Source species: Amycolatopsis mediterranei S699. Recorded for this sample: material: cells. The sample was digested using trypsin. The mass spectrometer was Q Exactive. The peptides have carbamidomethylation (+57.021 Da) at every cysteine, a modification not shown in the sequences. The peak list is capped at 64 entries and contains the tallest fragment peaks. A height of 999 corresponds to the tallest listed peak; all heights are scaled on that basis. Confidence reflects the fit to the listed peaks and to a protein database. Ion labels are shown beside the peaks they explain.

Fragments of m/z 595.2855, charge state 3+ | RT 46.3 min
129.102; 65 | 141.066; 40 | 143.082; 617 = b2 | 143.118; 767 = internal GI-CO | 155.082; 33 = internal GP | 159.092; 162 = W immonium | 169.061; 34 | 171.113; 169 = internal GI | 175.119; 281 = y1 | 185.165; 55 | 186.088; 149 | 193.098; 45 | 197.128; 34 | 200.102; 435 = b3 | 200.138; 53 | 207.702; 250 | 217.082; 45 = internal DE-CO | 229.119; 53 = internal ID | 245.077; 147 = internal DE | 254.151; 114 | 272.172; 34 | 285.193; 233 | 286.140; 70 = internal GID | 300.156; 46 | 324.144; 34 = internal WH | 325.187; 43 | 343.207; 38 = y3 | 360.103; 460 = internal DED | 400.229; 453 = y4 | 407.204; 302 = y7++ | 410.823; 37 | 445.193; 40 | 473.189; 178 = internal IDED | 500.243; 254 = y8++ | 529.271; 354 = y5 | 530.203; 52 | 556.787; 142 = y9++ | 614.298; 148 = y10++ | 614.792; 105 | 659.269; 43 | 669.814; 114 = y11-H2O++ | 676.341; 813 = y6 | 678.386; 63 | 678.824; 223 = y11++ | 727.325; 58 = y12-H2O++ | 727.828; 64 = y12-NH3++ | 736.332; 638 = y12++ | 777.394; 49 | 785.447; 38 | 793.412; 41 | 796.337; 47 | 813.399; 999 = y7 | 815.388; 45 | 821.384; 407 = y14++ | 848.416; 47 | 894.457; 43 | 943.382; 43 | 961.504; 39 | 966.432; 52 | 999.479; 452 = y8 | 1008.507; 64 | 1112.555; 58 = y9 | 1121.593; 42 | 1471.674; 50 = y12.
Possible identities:
  AAGIDEDLWHFEGPAR	99%
Modified residues: none | Theoretical neutral mass: 1782.8325 Da | Mass error: +1.2 ppm | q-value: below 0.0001 | Organism: Amycolatopsis mediterranei | Neutral mass: 1782.835 Da | Order not shown by the fragments: P14-A15